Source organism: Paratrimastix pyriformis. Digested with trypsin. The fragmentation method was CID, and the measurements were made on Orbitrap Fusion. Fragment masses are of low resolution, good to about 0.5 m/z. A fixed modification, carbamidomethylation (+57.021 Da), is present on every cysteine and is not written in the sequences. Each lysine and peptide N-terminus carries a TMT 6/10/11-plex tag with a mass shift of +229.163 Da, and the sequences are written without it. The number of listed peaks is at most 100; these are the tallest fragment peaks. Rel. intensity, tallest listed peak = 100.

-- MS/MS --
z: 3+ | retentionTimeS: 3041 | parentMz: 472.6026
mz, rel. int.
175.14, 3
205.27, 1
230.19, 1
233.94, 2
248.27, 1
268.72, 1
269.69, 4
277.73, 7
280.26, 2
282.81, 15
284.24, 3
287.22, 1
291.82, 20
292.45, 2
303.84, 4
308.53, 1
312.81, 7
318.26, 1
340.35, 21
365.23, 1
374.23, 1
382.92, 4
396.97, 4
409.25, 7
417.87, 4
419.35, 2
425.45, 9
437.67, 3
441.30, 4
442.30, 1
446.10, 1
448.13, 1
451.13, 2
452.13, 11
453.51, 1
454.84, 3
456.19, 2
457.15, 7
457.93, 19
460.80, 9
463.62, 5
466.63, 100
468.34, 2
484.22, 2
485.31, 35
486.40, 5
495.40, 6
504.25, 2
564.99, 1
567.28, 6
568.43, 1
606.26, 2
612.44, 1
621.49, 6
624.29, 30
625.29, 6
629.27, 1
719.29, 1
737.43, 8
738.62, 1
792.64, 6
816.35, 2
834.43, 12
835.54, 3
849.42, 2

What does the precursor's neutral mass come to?
The expression (m/z − 1.00728) × 3 evaluates to 1414.786 Da.

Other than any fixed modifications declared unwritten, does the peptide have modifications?
Nope.

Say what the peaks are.
485.31 b3+, 624.29 y6+, 340.35 b5++, 291.82 b4++, 834.43 y8+, 425.45 b7++, 737.43 y7+, 312.81 y6++, 409.25 y3+, 567.28 y5+, 792.64 b6+, 621.49 b11++, 625.29 y6+ M+1, 486.40 b3+ M+1, 417.87 y8++, 284.24 y5++, 175.14 y1+, 835.54 y8+ M+1, 738.62 y7+ M+1, 568.43 y5+ M+1

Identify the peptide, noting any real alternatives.
GPTPPIGTGPHR
Assignment confidence: 0.99